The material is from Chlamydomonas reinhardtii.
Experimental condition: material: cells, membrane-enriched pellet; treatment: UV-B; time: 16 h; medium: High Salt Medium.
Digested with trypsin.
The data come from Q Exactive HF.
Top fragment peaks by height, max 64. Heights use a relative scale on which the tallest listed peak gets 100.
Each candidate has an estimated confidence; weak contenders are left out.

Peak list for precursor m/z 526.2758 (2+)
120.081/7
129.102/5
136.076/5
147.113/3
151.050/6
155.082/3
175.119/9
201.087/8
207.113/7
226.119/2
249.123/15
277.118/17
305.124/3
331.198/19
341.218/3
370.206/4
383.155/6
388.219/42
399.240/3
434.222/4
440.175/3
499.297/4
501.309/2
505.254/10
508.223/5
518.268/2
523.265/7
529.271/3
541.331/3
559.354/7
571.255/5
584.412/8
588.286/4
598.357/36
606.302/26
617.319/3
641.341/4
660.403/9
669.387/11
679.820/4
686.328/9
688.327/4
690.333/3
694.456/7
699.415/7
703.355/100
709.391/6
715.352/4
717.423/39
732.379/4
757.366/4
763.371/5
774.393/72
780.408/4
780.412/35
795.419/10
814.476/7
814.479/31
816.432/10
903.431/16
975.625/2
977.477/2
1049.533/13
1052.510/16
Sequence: [Gln->pyro-Glu]-QAAEAPLPSGK
Estimated confidence: 99%
Chemical formula: C46H74N12O16
Monoisotopic mass: 1050.5346 Da
Mass error: +2.3 ppm
Matched intensity: 20%
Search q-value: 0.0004
Protein match: Sucrose phosphatase-like domain-containing protein (CHLRE_36g759647v5, A0A2K3CMV5)
Residues whose order the peaks leave open: Q1-E4, P8-G10
Fragment matches:
147.113 y1 +K
388.219 y4 +PSG
501.309 y5 +L
598.357 y6 +P
669.387 y7 +A
383.155 b4
129.102 y1-H2O
370.206 y4-H2O
780.412 y8-H2O
155.082 a2
226.119 a3